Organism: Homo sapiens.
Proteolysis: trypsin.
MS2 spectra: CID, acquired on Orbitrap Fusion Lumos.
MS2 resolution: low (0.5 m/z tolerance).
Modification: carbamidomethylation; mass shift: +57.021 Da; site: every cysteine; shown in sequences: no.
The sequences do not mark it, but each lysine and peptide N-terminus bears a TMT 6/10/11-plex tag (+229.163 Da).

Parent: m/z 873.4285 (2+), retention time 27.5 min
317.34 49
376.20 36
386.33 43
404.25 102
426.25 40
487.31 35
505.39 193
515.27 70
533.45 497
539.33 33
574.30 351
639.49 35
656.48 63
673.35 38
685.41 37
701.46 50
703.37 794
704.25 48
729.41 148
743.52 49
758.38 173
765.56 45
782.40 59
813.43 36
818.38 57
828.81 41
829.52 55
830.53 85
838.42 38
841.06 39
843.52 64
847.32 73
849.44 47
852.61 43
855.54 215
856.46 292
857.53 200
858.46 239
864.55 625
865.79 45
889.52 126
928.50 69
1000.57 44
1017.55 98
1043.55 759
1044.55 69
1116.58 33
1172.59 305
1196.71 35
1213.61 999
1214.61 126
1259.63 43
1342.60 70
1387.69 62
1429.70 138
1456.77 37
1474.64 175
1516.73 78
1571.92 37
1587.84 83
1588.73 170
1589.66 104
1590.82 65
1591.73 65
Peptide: SSEPVQADESQSPR (confidence 99%)
Molecular formula: C68[13C]4H117N20[15N]O29
Explained intensity: 73%
Bonds covered: 13 of 13
Protein match: Tight junction protein ZO-3 (TJP3, O95049)
Position in protein: 845-858
Organism: Homo sapiens
Measured neutral mass: 1744.842 Da
Annotated peaks: {"y4": 487.31, "y5": 574.30, "y6": 703.37, "y7": 818.38, "y8": 889.52, "y9": 1017.55, "y10": 1116.58, "y11": 1213.61, "y12": 1342.60, "y13": 1429.70, "b1": 317.34, "b2": 404.25, "b3": 533.45, "b5": 729.41, "b6": 857.53, "b7": 928.50, "b8": 1043.55, "b9": 1172.59, "b10": 1259.63, "b11": 1387.69, "b12": 1474.64, "b13": 1571.92, "y6-H2O": 685.41, "b2-H2O": 386.33, "b3-H2O": 515.27, "b12-H2O": 1456.77, "a2": 376.20, "a3": 505.39, "a5": 701.46, "a6": 829.52, "p-H2O++": 864.55, "y6 13C": 704.25, "b8 13C": 1044.55, "y11 13C": 1214.61}